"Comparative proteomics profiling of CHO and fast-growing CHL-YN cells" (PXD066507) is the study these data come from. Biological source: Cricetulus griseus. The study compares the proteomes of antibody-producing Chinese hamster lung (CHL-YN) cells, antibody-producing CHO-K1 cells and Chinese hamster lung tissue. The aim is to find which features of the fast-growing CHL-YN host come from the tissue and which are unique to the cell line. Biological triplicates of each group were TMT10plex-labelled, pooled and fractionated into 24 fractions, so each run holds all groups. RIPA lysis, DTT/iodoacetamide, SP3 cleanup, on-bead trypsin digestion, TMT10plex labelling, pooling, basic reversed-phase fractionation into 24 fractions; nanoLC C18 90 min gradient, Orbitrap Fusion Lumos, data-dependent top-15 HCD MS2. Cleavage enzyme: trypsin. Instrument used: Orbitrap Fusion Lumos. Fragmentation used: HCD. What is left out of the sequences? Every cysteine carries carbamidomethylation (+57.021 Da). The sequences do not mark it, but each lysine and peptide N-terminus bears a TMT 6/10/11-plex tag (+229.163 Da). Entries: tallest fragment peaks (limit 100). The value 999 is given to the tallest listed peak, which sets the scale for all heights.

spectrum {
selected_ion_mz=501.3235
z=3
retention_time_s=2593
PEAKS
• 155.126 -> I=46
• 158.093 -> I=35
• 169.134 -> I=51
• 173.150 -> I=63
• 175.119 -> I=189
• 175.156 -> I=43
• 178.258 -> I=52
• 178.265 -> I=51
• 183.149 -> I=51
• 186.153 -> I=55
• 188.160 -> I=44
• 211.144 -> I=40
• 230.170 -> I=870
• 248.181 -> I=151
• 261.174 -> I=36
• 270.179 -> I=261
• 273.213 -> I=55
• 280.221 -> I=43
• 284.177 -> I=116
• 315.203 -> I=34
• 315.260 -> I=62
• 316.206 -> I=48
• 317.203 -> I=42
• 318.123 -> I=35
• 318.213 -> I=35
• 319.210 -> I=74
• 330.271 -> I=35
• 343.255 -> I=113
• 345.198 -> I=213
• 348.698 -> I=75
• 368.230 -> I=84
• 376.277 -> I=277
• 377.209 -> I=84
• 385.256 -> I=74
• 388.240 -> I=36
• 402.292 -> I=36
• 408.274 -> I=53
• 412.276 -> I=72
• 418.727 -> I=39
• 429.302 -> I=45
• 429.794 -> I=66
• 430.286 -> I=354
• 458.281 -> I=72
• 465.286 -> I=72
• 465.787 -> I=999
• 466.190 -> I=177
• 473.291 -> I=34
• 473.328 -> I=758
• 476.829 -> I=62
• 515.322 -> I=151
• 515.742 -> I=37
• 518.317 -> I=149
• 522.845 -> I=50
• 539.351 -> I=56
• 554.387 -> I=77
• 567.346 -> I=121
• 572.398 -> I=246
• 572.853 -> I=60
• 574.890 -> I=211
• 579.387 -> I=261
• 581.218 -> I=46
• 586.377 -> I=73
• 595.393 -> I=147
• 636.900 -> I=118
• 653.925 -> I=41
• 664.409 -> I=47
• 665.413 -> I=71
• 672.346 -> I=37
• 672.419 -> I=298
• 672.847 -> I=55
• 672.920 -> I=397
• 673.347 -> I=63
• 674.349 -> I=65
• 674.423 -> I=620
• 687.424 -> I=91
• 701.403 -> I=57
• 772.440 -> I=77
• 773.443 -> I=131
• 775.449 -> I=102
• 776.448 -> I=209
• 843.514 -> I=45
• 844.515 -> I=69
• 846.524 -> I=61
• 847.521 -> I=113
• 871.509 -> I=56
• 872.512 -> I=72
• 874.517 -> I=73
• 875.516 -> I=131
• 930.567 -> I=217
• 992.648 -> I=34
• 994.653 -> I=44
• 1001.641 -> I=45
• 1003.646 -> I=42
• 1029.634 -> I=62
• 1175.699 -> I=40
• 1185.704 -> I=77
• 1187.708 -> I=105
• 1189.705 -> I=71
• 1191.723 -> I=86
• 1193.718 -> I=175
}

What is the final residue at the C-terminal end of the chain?
The residue is lysine (K).

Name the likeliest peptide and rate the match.
DLKDVPK
Conf.: 99%
Other candidates: none

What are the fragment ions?
cleaved tag (230.170), a1 (317.203), b1 (345.198), y1 (376.277), b3++ (408.274), a2 (430.286), b2 (458.281), b4++ (465.787), y2 (473.328), b5++ (515.322), y5++ (522.845), y3-H2O (554.387), y3 (572.398), y6++ (579.387), internal-LKD (586.377), y4 (687.424), b4 (930.567), a5 (1001.641), b5 (1029.634)